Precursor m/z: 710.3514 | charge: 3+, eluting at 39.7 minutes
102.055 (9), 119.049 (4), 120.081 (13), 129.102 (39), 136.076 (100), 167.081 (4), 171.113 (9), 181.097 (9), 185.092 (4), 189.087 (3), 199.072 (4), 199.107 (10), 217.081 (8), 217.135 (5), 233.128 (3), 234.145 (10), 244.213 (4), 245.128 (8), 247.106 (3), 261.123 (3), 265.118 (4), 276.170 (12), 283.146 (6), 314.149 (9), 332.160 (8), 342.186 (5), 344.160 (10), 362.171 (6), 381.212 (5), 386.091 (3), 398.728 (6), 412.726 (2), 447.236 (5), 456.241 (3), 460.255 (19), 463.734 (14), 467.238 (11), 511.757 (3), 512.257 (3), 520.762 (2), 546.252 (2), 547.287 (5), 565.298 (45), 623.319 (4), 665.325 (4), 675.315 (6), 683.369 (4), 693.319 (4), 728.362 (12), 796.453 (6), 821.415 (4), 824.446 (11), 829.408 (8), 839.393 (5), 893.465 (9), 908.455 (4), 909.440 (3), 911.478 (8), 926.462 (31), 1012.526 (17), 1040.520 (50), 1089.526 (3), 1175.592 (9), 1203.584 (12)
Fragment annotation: [(234.145, "y2"), (381.212, "y3"), (565.298, "y5"), (728.362, "y6"), (829.408, "y7"), (926.462, "y8"), (463.734, "y8^2+"), (1089.526, "y9"), (467.238, "b3"), (824.446, "b6"), (412.726, "b6^2+"), (911.478, "b7"), (456.241, "b7^2+"), (1040.520, "b8"), (520.762, "b8^2+"), (1203.584, "b9"), (547.287, "y5-H2O"), (908.455, "y8-H2O"), (909.440, "y8-NH3"), (893.465, "b7-H2O"), (447.236, "b7-H2O^2+"), (511.757, "b8-H2O^2+"), (283.146, "a2"), (796.453, "a6"), (1012.526, "a8"), (1175.592, "a9"), (167.081, "int. PS-H2O"), (171.113, "int. PT-CO"), (181.097, "int. PT-H2O"), (185.092, "int. PS"), (189.087, "int. SE-CO"), (199.072, "int. SE-H2O"), (199.107, "int. PT"), (217.081, "int. SE"), (217.135, "int. PF-CO"), (233.128, "int. YP-CO"), (245.128, "int. PF"), (247.106, "int. TY-H2O"), (261.123, "int. YP"), (265.118, "int. TY"), (276.170, "int. FK"), (314.149, "int. PSF-H2O"), (332.160, "int. PSF"), (344.160, "int. YPT-H2O"), (362.171, "int. YPT"), (460.255, "int. PSFK"), (546.252, "int. PTYPS"), (102.055, "immonium E"), (120.081, "immonium F"), (136.076, "immonium Y"), (512.257, "b8-H2O^2+ isotope")]
Proposed peptides:
  FYRPFISEYPTYPSFKS: 99%
Modified residues: none; Elemental formula: C105H141N21O27; Intensity explained: 86%; Bond coverage: 10 of 16; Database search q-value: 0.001; Source protein: Uncharacterized protein LOC103524647 isoform X1 (LOC103524647, A0A1S3DUM4)

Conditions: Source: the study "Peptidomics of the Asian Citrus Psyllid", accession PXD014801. Sample species: Diaphorina citri. The peptides under study were measured in the absence of a protease digestion step. Instrument of acquisition: Orbitrap Fusion Lumos.